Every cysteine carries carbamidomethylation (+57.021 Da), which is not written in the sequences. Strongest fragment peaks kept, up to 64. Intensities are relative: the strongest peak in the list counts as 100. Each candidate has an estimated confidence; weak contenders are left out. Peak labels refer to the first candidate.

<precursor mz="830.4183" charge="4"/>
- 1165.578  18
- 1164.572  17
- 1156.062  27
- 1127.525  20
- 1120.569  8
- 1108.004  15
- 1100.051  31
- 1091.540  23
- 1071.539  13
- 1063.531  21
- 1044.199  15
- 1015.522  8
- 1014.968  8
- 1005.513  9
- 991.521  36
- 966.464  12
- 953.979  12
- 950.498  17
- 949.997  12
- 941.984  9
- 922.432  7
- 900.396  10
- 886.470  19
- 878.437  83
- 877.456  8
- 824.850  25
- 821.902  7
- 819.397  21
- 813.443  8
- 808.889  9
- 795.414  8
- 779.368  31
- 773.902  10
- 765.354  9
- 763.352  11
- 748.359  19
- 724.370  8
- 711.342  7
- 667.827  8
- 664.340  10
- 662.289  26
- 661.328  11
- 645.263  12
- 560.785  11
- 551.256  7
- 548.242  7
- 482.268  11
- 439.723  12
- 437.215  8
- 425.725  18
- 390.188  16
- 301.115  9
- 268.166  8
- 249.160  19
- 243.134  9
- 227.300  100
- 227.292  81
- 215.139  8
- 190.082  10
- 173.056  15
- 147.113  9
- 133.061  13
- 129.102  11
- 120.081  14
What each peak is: 120.081 = immonium F, 133.061 = y1, 173.056 = y2-NH3, 190.082 = y2, 215.139 = internal IT, 243.134 = internal LE, 301.115 = internal EGN, 390.188 = b7^2, 437.215 = b4, 439.723 = b8^2, 551.256 = b5, 560.785 = b10^2, 645.263 = y6-NH3, 662.289 = y6, 664.340 = b6, 779.368 = b7, 877.456 = y16-NH3^2, 878.437 = b8, 900.396 = y8, 949.997 = y17^2, 950.498 = y17^2+i, 991.521 = b9, 1005.513 = y18-H2O^2, 1071.539 = y19^2, 1091.540 = y20-NH3^2, 1100.051 = y20^2, 1120.569 = b10, 1156.062 = y21-NH3^2, 1164.572 = y21^2
Candidate peptides: {"LGEHNIDVLEGNEQFINAAKIITHPNFNGN": 0.90}
Formula: C146H224N42O47
Mass error: +0.4 ppm
Backbone bonds with an ion: 13 of 29
Species: Sus scrofa
Measured neutral mass: 3317.644 Da
Order not fixed by the main ion series: L1-H4, N12-E13, Q14-I22, T23-H24, P25-N28

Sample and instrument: This one is from Homo sapiens. Digestion of the proteins employed trypsin. MS instrument: Orbitrap Exploris 480 | fragmentation: HCD.